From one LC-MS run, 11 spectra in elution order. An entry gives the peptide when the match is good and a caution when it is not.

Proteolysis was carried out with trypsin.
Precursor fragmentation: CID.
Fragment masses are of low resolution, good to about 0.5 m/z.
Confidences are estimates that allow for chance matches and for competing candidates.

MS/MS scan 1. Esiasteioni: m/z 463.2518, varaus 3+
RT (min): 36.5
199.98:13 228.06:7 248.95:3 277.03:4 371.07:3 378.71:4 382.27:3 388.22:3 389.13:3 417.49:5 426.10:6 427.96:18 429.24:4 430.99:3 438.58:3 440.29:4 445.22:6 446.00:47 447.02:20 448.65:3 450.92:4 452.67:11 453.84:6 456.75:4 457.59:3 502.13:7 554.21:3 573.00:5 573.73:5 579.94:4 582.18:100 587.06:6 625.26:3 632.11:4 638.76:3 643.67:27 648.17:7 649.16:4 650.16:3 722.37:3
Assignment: KQEVFMANPVPK (prob. 90%)
Formula: C63H102N16O17S
Backbone bonds with an ion: 5 of 11
Observed mass: 1386.734 Da
Residues whose order the peaks leave open: K1-V4, P9-K12
Annotated peaks:
378.71: y7++
440.29: y4
452.67: y8++
554.21: y5
625.26: y6

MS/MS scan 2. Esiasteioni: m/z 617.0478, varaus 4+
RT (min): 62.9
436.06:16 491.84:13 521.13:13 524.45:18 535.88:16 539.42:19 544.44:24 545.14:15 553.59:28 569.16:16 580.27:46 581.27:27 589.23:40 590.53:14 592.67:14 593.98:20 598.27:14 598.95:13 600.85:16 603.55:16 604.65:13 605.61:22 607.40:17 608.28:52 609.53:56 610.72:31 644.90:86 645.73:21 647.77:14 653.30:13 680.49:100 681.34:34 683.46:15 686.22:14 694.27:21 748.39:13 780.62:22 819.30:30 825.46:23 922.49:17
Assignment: EKEQC(+57.02)C(+57.02)ASLAAGLPHFSSGLFR (prob. 90%)
Formula: C106H165N31O33S2
Backbone bonds with an ion: 6 of 21
Observed mass: 2464.162 Da
Residues whose order the peaks leave open: E1-A7, S8-L9, P14-R22
Annotated peaks:
524.45: y9++
589.23: b10++
609.53: y11++
644.90: y12++
653.30: b12++
680.49: y13++
780.62: y15++

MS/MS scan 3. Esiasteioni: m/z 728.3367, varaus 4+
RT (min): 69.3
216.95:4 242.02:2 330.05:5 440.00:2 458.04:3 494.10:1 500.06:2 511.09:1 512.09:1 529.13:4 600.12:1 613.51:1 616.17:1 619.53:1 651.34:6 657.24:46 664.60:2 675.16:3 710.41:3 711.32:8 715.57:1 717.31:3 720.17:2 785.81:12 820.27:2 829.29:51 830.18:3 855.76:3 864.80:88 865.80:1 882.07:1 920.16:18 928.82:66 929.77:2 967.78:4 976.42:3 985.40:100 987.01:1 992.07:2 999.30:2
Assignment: (-17.03)-QIDQEKSELQASLEEAEASLEHEEGK (prob. 90%)
Formula: C121H192N32O51
Backbone bonds with an ion: 5 of 25
Observed mass: 2909.318 Da
Residues whose order the peaks leave open: Q1-E8, L13-K26
Annotated peaks:
657.24: y18+++
710.41: y6-H2O
711.32: y6-NH3
785.81: y14++
829.29: y15++
864.80: y16++
920.16: y17-H2O++
928.82: y17++
976.42: y18-H2O++
985.40: y18++

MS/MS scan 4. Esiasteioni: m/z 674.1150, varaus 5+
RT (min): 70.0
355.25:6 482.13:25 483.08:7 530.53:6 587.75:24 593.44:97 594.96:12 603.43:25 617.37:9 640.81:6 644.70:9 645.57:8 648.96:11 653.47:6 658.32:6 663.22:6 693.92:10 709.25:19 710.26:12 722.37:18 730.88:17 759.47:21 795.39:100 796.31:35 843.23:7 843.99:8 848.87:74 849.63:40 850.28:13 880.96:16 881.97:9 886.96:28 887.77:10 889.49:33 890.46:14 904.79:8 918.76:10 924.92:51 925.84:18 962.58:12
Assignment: KPFGNSLFHMEDGEPYC(+57.02)EKDYINLFSTK (prob. 90%)
Formula: C152H220N36O47S2
Backbone bonds with an ion: 7 of 27
Observed mass: 3365.539 Da
Residues whose order the peaks leave open: K1-E11, D12-E14, C17-I22, F25-K28
Annotated peaks:
482.13: y4
483.08: y4 isotope
530.53: b14+++
593.44: y14+++
617.37: b16+++
644.70: b11++
709.25: y6
730.88: b13++ or y18-H2O+++
759.47: y12++
795.39: b14++
843.99: b15++
886.96: b22+++
889.49: y14++
924.92: b23+++
962.58: b24+++

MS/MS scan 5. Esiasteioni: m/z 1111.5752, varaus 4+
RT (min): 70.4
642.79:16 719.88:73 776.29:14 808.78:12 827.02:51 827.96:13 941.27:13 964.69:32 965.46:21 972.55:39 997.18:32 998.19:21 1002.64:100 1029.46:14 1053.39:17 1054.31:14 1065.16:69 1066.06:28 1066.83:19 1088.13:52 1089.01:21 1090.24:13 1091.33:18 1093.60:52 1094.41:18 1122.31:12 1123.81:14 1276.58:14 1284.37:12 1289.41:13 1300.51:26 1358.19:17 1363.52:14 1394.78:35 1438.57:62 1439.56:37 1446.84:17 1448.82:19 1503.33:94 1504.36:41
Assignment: RLQAIHLEGEKEIVIYQDDLEGDVQIPGPPTNVQASEVSR (prob. 90%)
Formula: C193H312N54O66
Backbone bonds with an ion: 6 of 39
Observed mass: 4442.272 Da
Residues whose order the peaks leave open: R1-Y16, Q17-Q25, P27-G28, P29-V33, Q34-V38, S39-R40
Annotated peaks:
642.79: y12++
719.88: y14++
776.29: y7
1002.64: b26+++
1276.58: y24++
1394.78: b38+++
1438.57: y14
1439.56: y14 isotope
1446.84: b25++
1503.33: b26++

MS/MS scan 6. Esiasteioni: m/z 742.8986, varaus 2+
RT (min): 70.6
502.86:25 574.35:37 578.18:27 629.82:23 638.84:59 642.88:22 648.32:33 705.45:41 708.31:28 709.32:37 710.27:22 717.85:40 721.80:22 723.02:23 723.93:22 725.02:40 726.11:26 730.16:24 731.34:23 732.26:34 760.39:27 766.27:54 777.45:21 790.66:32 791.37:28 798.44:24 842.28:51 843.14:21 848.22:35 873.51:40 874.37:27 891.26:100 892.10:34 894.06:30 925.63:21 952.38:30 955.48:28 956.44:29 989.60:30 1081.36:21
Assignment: SLESLLHQMTLGR (prob. 90%)
Formula: C63H109N19O20S
Backbone bonds with an ion: 4 of 12
Observed mass: 1483.783 Da
Residues whose order the peaks leave open: S1-L2, E3-L5, Q8-R13
Annotated peaks:
642.88: y11++
705.45: y6
842.28: y7
843.14: y7 isotope
955.48: y8

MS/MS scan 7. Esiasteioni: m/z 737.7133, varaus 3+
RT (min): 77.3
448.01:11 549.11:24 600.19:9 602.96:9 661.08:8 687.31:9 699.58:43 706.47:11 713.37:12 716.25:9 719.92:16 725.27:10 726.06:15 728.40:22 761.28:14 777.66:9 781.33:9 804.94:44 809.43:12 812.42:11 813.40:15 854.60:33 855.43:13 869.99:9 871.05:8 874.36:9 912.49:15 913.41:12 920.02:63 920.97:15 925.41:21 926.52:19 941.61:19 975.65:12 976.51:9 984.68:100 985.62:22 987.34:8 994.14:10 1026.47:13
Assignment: DKEMVLLEIEVMNQLNHR (prob. 90%)
Formula: C94H159N27O30S2
Backbone bonds with an ion: 7 of 17
Observed mass: 2210.118 Da
Residues whose order the peaks leave open: L6-V11, N13-R18
Annotated peaks:
699.58: y17+++
716.25: b6 or b12++
781.33: y6
804.94: y13++
812.42: b7-NH3
854.60: y14++
912.49: y7
920.02: y15++
941.61: b16-H2O++ or b8-NH3
984.68: y16++

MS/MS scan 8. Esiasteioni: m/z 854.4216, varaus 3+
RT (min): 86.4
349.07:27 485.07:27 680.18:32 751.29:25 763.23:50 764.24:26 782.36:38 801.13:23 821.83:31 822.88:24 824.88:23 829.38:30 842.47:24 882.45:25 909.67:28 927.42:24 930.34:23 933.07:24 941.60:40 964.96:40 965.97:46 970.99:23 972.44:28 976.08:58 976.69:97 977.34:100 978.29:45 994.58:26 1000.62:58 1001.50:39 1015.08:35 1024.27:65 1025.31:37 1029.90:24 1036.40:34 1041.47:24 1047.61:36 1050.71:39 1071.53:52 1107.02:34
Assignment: YLYSASIDLNDGNVQDIFALSSR (prob. 60%) / something else (prob. 40%)
Observed mass: 2560.243 Da
Annotated peaks:
349.07: y3
680.18: y6
763.23: b14++
824.88: y15++
882.45: y16++
930.34: y17-NH3++ or y17-H2O++
941.60: b17++
1015.08: b18++
1036.40: y9
1041.47: b19-H2O++
1050.71: b19++
1107.02: b20++

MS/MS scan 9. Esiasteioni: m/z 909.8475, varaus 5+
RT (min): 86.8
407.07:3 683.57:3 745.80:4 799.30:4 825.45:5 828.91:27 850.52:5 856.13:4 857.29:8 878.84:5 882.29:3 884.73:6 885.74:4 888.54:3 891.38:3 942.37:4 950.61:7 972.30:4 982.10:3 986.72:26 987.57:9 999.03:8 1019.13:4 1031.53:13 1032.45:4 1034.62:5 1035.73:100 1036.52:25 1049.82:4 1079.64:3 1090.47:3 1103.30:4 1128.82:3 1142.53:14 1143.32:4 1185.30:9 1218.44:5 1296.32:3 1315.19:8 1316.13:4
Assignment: YGGEPVGSFVQPC(+57.02)LRPLMPAIAHALFMDITHDNEC(+57.02)PIVHR (prob. 90%)
Formula: C202H310N56O56S4
Backbone bonds with an ion: 5 of 39
Observed mass: 4544.201 Da
Residues whose order the peaks leave open: Y1-E4, P5-V10, C13-A24, L25-R40
Annotated peaks:
407.07: b4
999.03: y16++
1142.53: y29+++
1185.30: y30+++
1218.44: b12

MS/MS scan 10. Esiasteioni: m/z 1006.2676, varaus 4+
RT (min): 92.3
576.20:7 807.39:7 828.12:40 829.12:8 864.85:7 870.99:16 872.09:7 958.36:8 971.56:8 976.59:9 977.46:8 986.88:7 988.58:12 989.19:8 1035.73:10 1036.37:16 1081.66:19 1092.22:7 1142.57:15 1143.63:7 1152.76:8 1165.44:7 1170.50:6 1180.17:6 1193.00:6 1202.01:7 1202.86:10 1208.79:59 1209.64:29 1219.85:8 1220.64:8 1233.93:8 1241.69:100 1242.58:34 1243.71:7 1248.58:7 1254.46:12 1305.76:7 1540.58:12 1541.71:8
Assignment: AIDVPGQVQVYELQPSNLEAEQPLQEIMGAVVADKDK (prob. 90%)
Formula: C176H285N45O60S
Backbone bonds with an ion: 9 of 36
Observed mass: 4021.041 Da
Residues whose order the peaks leave open: A1-V4, P5-V8, Q9-L13, S16-L18, A20-Q22, P23-V32, A33-K37
Annotated peaks:
576.20: y5
807.39: y15++
828.12: y23+++
870.99: y24+++
971.56: y18++
976.59: b18++
1036.37: y19++
1081.66: y29+++
1142.57: a11
1193.00: y22++
1208.79: y33+++
1241.69: y23++
1305.76: y24++
1540.58: b14
1541.71: b14 isotope

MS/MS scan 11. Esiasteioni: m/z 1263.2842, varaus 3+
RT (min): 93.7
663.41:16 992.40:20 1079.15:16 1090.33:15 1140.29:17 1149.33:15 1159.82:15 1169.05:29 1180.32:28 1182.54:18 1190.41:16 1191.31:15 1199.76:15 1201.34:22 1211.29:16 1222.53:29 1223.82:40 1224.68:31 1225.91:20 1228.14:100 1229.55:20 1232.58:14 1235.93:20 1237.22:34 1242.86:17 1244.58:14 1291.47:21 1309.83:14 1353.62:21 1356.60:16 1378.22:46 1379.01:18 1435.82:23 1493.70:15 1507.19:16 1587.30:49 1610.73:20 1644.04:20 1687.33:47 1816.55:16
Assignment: GLMISLSTDDPMQFHFTKEPLMEEYAIAAQVFK (prob. 90%)
Formula: C172H263N39O51S3
Backbone bonds with an ion: 8 of 32
Observed mass: 3786.831 Da
Residues whose order the peaks leave open: G1-I4, S7-T8, P11-A26, A28-K33
Annotated peaks:
663.41: y6
1244.58: y32+++ or b12-NH3
1378.22: y23++
1435.82: y24++
1493.70: y25++
1507.19: b26++
1587.30: y27++
1644.04: y28++
1687.33: y29++